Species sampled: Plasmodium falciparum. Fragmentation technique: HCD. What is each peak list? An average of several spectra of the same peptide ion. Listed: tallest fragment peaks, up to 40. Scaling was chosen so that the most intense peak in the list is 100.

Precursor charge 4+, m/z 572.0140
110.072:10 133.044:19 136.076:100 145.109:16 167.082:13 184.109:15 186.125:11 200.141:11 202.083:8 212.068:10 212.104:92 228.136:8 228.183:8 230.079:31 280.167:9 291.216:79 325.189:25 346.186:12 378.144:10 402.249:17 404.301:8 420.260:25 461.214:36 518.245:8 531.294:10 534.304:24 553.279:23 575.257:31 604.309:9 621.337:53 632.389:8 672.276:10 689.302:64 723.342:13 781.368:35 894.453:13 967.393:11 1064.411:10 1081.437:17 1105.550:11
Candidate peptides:
#1 [iTRAQ4plex]-SNDNNYDNVPNIC[Carbamidomethyl]SNEK[iTRAQ4plex] 0.99
Mods: an iTRAQ 4-plex tag on the N-terminus, carbamidomethylation on C13 and an iTRAQ 4-plex tag on K17
Formula: C87[13C]6H145N27[15N]2O36S
Calculated monoisotopic mass: 2284.0270 Da
Order not fixed by the main ion series: S1-N2, Y6-D7, P10-N11
Assigned peaks: 133.044 is Imm-C(cam) | 136.076 is Imm-Y | 145.109 is whole tag | 184.109 is int(PN-CO) | 200.141 is int(NI-CO) | 202.083 is int(SN) | 212.104 is int(PN) | 228.136 is int(NI) | 230.079 is int(ND) | 291.216 is y1 | 325.189 is int(PNI) | 346.186 is b2 | 402.249 is y2-H2O | 420.260 is y2 | 461.214 is b3 | 534.304 is y3 | 553.279 is y8++ | 575.257 is b4 | 604.309 is y4-NH3 | 621.337 is y4 | 672.276 is b5-NH3 | 689.302 is b5 | 781.368 is y5 | 894.453 is y6 | 967.393 is b7 | 1064.411 is b8-NH3 | 1081.437 is b8 | 1105.550 is y8